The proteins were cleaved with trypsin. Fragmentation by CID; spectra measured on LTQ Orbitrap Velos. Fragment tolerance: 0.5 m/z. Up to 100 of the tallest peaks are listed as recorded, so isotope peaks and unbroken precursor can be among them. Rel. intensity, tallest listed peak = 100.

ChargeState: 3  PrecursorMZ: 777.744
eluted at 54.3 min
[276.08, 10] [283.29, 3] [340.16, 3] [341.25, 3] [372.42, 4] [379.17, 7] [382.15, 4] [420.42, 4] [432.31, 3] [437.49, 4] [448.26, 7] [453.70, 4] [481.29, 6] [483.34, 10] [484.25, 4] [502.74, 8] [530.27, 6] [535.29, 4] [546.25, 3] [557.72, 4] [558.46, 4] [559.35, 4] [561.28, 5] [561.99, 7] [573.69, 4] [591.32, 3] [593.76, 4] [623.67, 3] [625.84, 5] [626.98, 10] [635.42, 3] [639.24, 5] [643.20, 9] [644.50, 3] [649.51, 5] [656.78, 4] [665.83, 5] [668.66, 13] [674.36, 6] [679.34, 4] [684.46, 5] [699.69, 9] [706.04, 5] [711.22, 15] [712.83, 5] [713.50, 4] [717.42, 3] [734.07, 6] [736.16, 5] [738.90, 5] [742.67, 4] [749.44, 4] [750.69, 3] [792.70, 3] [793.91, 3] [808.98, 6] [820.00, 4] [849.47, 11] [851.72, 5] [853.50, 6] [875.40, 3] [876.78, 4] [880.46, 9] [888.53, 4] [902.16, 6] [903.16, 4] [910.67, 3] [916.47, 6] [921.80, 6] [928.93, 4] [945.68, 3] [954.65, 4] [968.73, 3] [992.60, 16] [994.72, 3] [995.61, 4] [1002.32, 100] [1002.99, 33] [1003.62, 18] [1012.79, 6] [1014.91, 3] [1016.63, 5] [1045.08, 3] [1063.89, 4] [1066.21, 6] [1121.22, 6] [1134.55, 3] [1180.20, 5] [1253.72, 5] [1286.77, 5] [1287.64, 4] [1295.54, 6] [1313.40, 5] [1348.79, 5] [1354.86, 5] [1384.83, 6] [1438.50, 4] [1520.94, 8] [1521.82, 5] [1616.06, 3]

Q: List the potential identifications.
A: LSKPGQVTPHC(cam)NYVTFLLEK (firm)

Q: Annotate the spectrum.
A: 276.08 y2, 483.34 b5, 649.51 y5, 668.66 y17³⁺, 711.22 y18³⁺, 849.47 y7, 880.46 a9, 1002.32 y17²⁺, 1066.21 y18²⁺, 1286.77 y10, 1287.64 y10 13C

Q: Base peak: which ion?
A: The signal at m/z 1002.32 corresponds to y17²⁺, namely the last 17 residues (PGQVTPHCNYVTFLLEK), charge 2+.

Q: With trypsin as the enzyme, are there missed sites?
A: No, none.

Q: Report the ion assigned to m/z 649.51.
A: Ion: y5. m/z: 649.51. Corresponds to the last 5 residues (FLLEK), charge 1+.